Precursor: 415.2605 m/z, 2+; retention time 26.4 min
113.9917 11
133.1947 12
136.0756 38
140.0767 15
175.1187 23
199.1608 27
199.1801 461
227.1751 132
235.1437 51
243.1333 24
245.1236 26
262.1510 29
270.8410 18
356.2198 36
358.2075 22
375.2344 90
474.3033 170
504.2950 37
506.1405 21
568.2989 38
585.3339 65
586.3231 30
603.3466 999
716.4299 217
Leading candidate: IIQ[Deamidated]VLSR, 0.99
PTMs: deamidation on Q3
Elemental formula: C37H68N10O11
Precursor mass error: -0.5 ppm
Share of listed intensity explained: 90%
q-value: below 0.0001
Observed mass: 828.506 Da
Peak assignments: 175.1187 y1; 199.1801 a2; 227.1751 b2; 243.1333 internal IQ[Deamidated]; 245.1236 y2-NH3; 262.1510 y2; 356.2198 b3; 358.2075 y3-NH3; 375.2344 y3; 474.3033 y4; 585.3339 y5-H2O; 586.3231 y5-NH3; 603.3466 y5; 716.4299 y6

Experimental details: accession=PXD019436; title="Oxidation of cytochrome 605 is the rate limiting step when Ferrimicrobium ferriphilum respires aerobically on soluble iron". This sample is of Ferrimicrobium acidiphilum DSM 19497 origin. Sample conditions: strain: DSM 19497; material: cells. Protease used: trypsin. Instrument and fragmentation method: Orbitrap Fusion, HCD.